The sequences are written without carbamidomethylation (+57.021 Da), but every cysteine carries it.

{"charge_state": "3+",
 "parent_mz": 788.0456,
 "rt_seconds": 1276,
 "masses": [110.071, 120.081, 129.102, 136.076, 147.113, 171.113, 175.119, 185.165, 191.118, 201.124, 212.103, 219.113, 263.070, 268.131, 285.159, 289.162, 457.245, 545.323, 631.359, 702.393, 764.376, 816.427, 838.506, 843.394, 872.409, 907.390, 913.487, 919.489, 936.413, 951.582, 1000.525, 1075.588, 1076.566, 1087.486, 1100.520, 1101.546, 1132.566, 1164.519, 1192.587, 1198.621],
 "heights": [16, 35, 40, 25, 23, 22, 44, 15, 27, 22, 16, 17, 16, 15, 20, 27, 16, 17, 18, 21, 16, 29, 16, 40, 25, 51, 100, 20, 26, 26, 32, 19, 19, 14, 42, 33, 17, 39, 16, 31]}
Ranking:
  RPFCIM[+15.9949]DIDPTSPNATNLGAR - 0.90
Modifications: oxidation on M6
Molecular formula: C99H160N30O33S2
Calculated mass: 2361.1206 Da
Precursor error: -2.4 ppm
Bonds covered: 9 of 20
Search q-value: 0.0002
Source protein: Acyl protein synthase/acyl-CoA reductase RfbN (VC_0251, Q9KV99)
Residues: 133-153
Peaks accounted for: 120.081 imm. F, 175.119 y1+, 285.159 int. NLG, 457.245 y9++, 631.359 y6+, 702.393 y7+, 816.427 y8+, 872.409 b7-CH4SO+, 913.487 y9+, 936.413 b7+, 1000.525 y10+, 1100.520 b9-CH4SO+, 1101.546 y11+, 1164.519 b9+, 1198.621 y12+

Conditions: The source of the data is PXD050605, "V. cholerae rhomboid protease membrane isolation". The biological source of the sample is Vibrio cholerae O1 biovar El Tor str. N16961. Recorded for this sample: strain: N16961; material: membrane fraction; fraction: gel band 10. Digest: trypsin. Recorded on Orbitrap Fusion Lumos.